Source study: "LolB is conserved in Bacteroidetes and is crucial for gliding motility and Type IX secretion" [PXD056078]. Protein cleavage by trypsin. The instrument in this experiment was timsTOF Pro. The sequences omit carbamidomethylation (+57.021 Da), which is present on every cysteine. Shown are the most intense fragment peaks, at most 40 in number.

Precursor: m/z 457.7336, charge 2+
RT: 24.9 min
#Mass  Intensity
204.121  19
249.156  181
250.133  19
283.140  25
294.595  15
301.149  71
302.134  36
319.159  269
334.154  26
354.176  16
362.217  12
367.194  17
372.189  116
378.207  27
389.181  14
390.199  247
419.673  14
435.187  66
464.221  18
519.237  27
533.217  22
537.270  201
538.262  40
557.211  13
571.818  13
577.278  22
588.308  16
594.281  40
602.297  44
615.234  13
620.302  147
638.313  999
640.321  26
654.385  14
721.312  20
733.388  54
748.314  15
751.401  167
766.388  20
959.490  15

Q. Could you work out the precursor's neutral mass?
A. M = (m/z − 1.00728) × 2 = 913.453 Da.

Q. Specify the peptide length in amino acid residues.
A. Peptide length = 8 residues.

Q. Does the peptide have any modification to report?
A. Yes; deamidation on N6.

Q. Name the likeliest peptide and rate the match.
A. YITFAN[+0.9840]GK
Probability: 0.90

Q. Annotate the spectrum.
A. 319.159 is y3 | 390.199 is y4 | 537.270 is y5 | 638.313 is y6 | 751.401 is y7 | 378.207 is b3 | 301.149 is y3-H2O | 302.134 is y3-NH3 | 372.189 is y4-H2O | 620.302 is y6-H2O | 733.388 is y7-H2O | 367.194 is y7-H2O++ | 249.156 is a2 | 435.187 is internal-TFAN[+0.9840]

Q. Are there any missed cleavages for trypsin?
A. No site was missed.

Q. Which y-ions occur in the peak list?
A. y3, y4, y5, y6 and y7.

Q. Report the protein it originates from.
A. DNA-binding beta-propeller fold protein YncE (SAMN05444388_10112, A0A1M5FMB6), residues 132 to 139.

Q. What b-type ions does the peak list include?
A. b3.